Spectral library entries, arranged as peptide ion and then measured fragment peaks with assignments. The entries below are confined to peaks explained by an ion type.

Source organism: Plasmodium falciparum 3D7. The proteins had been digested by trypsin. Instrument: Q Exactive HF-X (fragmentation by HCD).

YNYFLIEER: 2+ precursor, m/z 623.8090
[
86.097 = 55 immonium L/I
102.056 = 16 immonium E
120.082 = 20 immonium F
136.076 = 100 immonium Y
278.115 = 39 b2
304.163 = 12 y2
433.208 = 7 y3
441.179 = 5 b3
546.291 = 16 y4
659.375 = 26 y5
806.447 = 23 y6
969.504 = 18 y7
1083.546 = 7 y8
]
Conf.: near certain

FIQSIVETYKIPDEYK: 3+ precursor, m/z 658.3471
[
136.076 = 20 immonium Y
147.113 = 22 y1
173.129 = 24 internal-SI-CO
201.124 = 28 internal-SI
233.166 = 100 a2
261.160 = 26 b2
310.177 = 18 y2
329.181 = 12 internal-IQS
421.209 = 7 y3-H2O
439.219 = 11 y3
651.300 = 51 y5
764.383 = 9 y6
847.932 = 7 y14-H2O^2
848.428 = 9 y14-NH3^2
892.474 = 12 y7
1055.527 = 11 y8
1156.583 = 13 y9
1285.626 = 12 y10
]
Conf.: near certain

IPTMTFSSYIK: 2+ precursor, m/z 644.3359
[
129.103 = 38 y1-H2O
136.076 = 100 immonium Y
147.113 = 36 y1
211.144 = 24 b2
443.239 = 12 b4
587.796 = 22 y10^2
597.322 = 8 y5
744.391 = 10 y6
845.436 = 28 y7
976.482 = 33 y8
1077.525 = 41 y9
1174.575 = 18 y10
]
Conf.: near certain

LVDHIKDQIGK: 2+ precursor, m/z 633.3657
[
110.072 = 28 immonium H
129.103 = 100 y1-H2O
130.086 = 22 y1-NH3
147.113 = 51 y1
185.165 = 66 a2
186.123 = 19 y2-H2O
204.135 = 86 y2
213.159 = 24 b2
225.098 = 13 internal-DH-CO
253.092 = 20 internal-DH
317.217 = 19 y3
328.187 = 12 b3
437.249 = 18 a4
445.276 = 11 y4
465.243 = 25 b4
469.776 = 34 y8^2
527.291 = 37 y9^2
560.301 = 19 y5
576.815 = 16 y10^2
578.325 = 27 b5
624.352 = 23 p-H2O^2
688.399 = 39 y6
801.486 = 33 y7
804.424 = 8 b7-NH3
821.449 = 7 b7
949.499 = 17 b8
1053.556 = 24 y9
1062.578 = 23 b9
]
Conf.: near certain